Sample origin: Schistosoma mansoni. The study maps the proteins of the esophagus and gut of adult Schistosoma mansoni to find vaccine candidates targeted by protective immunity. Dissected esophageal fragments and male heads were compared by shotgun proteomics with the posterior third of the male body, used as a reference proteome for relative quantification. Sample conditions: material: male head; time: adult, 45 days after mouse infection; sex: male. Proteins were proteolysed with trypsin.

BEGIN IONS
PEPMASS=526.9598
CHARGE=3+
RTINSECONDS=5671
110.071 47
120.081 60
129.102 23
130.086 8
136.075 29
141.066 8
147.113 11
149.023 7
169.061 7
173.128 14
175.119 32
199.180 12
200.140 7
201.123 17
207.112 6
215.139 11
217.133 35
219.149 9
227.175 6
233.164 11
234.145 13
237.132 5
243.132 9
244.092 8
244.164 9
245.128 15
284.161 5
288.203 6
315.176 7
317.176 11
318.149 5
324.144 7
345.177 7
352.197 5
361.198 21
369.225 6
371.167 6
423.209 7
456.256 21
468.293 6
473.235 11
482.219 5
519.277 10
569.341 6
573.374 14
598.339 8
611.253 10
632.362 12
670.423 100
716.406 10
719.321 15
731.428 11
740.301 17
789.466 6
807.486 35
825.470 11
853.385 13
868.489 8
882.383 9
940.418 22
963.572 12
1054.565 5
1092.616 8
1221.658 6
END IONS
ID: PFLEEGVHPSVIVR
ID confidence: 98%
PTMs: none | Matched intensity: 44% | Taxon: Schistosoma mansoni | Neutral mass: 1577.858 Da | Residues whose order the peaks leave open: P1-F2, G6-V7, S10-V13
Matched peaks:
- immonium H, 110.07
- immonium F, 120.08
- y1, 175.12
- int(LE-CO), 215.14
- a2, 217.13
- int(LE), 243.13
- b2, 245.13
- int(PSV), 284.16
- y5, 573.37
- y6, 670.42
- y7-H2O, 789.47
- y7, 807.49
- y9, 963.57
- y10, 1092.62
- y11, 1221.66